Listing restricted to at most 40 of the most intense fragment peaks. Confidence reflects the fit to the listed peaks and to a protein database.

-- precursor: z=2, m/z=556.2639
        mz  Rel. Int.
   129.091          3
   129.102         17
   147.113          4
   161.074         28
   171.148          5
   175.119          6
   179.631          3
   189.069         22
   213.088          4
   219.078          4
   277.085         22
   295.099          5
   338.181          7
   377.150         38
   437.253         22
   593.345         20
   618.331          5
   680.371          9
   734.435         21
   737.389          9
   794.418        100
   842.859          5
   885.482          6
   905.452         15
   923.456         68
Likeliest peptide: GMEGGSGVVYR
Conf.: 99%
Modifications: none; Precursor error: +0.4 ppm; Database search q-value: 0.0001; Neutral mass: 1110.513 Da; Residues whose order the peaks leave open: G1-M2, G7-V8
Assigned peaks: y8 = 794.418, y9 = 923.456, a2 = 161.074, y3 = 437.253, b2 = 189.069, y5 = 593.345, y9-H2O = 905.452, y7 = 737.389, y6 = 680.371, y2 = 338.181, y1 = 175.119

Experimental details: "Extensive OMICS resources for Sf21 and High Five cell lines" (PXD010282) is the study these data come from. Species listed for the study: Spodoptera frugiperda and Trichoplusia ni. Sample conditions: strain: High Five; material: cells; extract: tryptic peptides, high pH reversed-phase prefractionated; method: MaxQuant Andromeda peak list, HCD FTMS. Peptides were generated by digestion with trypsin. These are deconvoluted peaks, so an ion of higher charge, the precursor included, can appear at its 1+ m/z.